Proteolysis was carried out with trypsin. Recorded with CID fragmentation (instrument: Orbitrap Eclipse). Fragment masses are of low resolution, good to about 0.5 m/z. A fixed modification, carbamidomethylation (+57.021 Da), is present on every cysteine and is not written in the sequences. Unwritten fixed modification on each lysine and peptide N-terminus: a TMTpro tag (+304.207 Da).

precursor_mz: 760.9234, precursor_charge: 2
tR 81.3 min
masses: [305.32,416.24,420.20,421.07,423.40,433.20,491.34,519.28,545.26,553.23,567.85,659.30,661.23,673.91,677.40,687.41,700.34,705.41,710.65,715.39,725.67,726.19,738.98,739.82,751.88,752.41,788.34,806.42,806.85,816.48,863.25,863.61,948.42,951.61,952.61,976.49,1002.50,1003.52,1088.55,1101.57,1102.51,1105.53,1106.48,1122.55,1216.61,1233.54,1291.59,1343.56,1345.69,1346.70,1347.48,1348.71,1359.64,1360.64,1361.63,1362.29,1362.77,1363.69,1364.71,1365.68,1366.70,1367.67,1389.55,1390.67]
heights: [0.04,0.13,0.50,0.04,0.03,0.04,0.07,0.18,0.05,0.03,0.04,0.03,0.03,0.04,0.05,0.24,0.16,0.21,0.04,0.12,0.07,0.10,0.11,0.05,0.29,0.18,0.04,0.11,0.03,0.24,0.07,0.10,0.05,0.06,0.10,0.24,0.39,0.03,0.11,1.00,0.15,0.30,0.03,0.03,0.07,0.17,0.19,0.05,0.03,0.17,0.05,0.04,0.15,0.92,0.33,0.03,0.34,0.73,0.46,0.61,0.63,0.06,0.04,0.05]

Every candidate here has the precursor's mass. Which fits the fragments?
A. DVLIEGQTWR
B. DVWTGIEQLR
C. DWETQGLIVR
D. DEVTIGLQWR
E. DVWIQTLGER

It is B, DVWTGIEQLR. How many b and y ions does each candidate match? 5 for A, 15 for B, 3 for C, 4 for D and 7 for E.

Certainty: 0.99
Fragment assignments: 416.24 (y3), 420.20 (b1), 421.07 (b1 iso1), 491.34 (a2), 519.28 (b2), 545.26 (y4), 677.40 (a3), 687.41 (b3-H2O), 705.41 (b3), 715.39 (y6), 751.88 (precursor-H2O^2), 788.34 (b4-H2O), 806.42 (b4), 816.48 (y7), 863.61 (b5), 948.42 (a6), 976.49 (b6), 1002.50 (y8), 1003.52 (y8 iso1), 1088.55 (b7-NH3), 1101.57 (y9), 1102.51 (y9 iso1), 1105.53 (b7), 1106.48 (b7 iso1), 1216.61 (b8-NH3), 1233.54 (b8), 1346.70 (b9)